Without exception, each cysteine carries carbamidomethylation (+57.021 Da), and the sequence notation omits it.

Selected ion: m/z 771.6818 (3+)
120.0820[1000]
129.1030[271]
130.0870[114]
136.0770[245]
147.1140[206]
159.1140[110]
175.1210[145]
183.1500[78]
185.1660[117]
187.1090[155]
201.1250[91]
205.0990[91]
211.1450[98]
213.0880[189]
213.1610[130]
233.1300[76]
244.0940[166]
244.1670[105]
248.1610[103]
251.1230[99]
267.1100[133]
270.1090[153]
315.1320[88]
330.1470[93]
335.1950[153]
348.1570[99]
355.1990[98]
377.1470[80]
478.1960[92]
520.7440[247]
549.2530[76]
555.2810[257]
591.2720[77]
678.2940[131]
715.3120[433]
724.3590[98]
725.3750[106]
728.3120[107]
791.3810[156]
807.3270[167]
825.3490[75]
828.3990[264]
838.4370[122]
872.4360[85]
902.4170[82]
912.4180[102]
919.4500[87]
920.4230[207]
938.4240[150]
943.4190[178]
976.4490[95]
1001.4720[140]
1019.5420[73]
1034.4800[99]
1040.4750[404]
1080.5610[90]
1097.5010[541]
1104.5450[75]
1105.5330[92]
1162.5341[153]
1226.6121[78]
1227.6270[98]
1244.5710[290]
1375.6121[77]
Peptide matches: {"FGGDTPYSIMFGPDICGYSTK": 0.99}
Modified residues: only the fixed ones
Formula: C104H149N23O33S2
Precursor error: +4.6 ppm
Share of listed intensity explained: 63%
Bond coverage: 15 of 20
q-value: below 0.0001
Observed mass: 2312.024 Da
Annotated peaks:
147.1140  y1+
248.1610  y2+
335.1950  y3+
555.2810  y5+
715.3120  y6+
828.3990  y7+
943.4190  y8+
1040.4750  y9+
520.7440  y9++
1097.5010  y10+
549.2530  y10++
1244.5710  y11+
1375.6121  y12+
205.0990  b2+
377.1470  b4+
478.1960  b5+
825.3490  b8+
938.4240  b9+
129.1030  y1-H2O+
130.0870  y1-NH3+
807.3270  b8-H2O+
920.4230  b9-H2O+
201.1250  int. SI
213.0880  int. PD
270.1090  int. GPD
330.1470  int. PYS-H2O
348.1570  int. PYS
120.0820  imm(F)
136.0770  imm(Y)

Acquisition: This sample is of Arabidopsis thaliana origin. Conditions of this sample: strain: Col-0; genotype: wild type; material: seedlings (cotyledons); treatment: lincomycin; time: 6 days after sowing; extract: soluble protein fraction. The peptides come from proteins digested with trypsin. The mass spectrometer was Q Exactive.